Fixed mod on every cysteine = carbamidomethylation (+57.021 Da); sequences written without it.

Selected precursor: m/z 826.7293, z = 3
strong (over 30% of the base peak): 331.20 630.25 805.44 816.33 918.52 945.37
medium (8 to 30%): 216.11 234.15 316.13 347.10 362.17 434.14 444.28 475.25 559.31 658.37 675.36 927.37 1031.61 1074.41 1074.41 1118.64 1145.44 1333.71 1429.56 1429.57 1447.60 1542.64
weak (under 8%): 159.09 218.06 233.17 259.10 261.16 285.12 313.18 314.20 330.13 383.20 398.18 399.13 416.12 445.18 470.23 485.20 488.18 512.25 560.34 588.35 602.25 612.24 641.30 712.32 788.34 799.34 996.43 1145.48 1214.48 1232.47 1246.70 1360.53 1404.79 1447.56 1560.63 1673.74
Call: CGESPVWEEASQSLLFVDIPSK
Match confidence: 99%
Modifications: only the fixed ones | Monoisotopic mass: 2477.1784 Da | Bonds covered: 18 of 21 | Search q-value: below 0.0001 | Neutral mass: 2477.166 Da | Residues whose order the peaks leave open: C1-G2, P5-V6, S21-K22
Ions assigned: 234.15 (y2); 331.20 (y3); 444.28 (y4); 559.31 (y5); 658.37 (y6); 805.44 (y7); 918.52 (y8); 1031.61 (y9); 1118.64 (y10); 1246.70 (y11); 1333.71 (y12); 1404.79 (y13); 218.06 (b2); 347.10 (b3); 434.14 (b4); 630.25 (b6); 816.33 (b7); 945.37 (b8); 1074.41 (b9); 1145.44 (b10); 1232.47 (b11); 1360.53 (b12); 1447.60 (b13); 1560.63 (b14); 1673.74 (b15); 313.18 (y3-H2O); 416.12 (b4-H2O); 612.24 (b6-H2O); 927.37 (b8-H2O); 1214.48 (b11-H2O); 1429.57 (b13-H2O); 1542.64 (b14-H2O); 602.25 (a6); 788.34 (a7); 259.10 (int(EE)); 261.16 (int(LF)); 314.20 (int(SLL)); 330.13 (int(EEA)); 362.17 (int(FVD)); 383.20 (int(PVW)); 445.18 (int(WEE)); 475.25 (int(LFVD)); 512.25 (int(PVWE)); 641.30 (int(PVWEE)); 712.32 (int(PVWEEA)); 159.09 (Imm-W)

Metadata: The proteins underwent trypsin digestion.